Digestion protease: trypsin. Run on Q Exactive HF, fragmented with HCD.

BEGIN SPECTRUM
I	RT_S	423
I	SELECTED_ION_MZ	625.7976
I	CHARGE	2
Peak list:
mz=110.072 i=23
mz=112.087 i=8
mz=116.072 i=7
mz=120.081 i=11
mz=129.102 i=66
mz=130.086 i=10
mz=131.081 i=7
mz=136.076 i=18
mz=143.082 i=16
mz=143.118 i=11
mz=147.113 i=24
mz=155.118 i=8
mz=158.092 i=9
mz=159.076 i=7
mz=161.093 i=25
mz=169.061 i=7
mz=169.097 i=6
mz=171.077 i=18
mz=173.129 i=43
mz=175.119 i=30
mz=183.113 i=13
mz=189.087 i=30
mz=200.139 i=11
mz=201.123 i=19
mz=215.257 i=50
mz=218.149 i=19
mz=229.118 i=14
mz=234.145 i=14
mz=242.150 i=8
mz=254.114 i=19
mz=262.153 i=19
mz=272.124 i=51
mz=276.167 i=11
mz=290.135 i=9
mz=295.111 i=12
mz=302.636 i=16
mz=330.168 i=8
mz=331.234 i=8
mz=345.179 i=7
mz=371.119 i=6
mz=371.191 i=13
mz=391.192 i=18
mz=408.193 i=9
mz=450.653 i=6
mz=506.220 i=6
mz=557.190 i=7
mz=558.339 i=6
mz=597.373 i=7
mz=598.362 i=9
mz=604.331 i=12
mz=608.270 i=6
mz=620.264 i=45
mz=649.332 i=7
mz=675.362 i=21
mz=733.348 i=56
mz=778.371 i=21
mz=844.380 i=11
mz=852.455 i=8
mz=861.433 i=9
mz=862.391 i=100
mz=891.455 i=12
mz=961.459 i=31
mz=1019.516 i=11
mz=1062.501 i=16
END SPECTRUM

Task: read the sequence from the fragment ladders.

With m/z 625.7976 and charge 2+, the precursor has a neutral mass of 1249.581 Da.

y-ion series, C-terminus onward, starting at 19.018 (water plus a proton):
y1 175.119: +156.101 = R
y2 262.153: +87.034 = S
y3 391.192: +129.039 = E
y4 506.220: +115.028 = D
y5 620.264: +114.044 = N
y6 733.348: +113.084 = L/I
y7 862.391: +129.043 = E
y8 961.459: +99.068 = V
y9 1062.501: +101.042 = T
From the final y ion to the full peptide (MH+): 188.09 = a gap that could be S + T

b ladder from the N-terminus, baseline proton = 1.007:
b2 189.087: +188.080 = a gap that could be G + M, or S + T
b3 290.135: +101.048 = T

Partial sequence: <188.080>TVELNDESR. I and L are not distinguished.

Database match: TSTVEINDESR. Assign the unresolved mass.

TS weighs 188.080, for the gap of 188.080.
Total: 1249.579 Da calculated, 1249.581 Da from the precursor.

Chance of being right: 99%
Interpreted peaks: 862.391: y(7) | 733.348: y(6) | 272.124: b(3)-H2O | 620.264: y(5) | 173.129: int(TV-CO) | 961.459: y(8) | 189.087: b(2) | 175.119: y(1) | 161.093: a(2) | 201.123: int(TV) | 262.153: y(2) | 171.077: b(2)-H2O | 391.192: y(3) | 1062.501: y(9) | 229.118: int(VE) | 371.191: b(4)-H2O | 183.113: int(TV-H2O) | 844.380: y(7)-H2O | 158.092: y(1)-NH3 | 290.135: b(3) | 112.087: imm(R-NH3) | 330.168: int(TVE) | 506.220: y(4)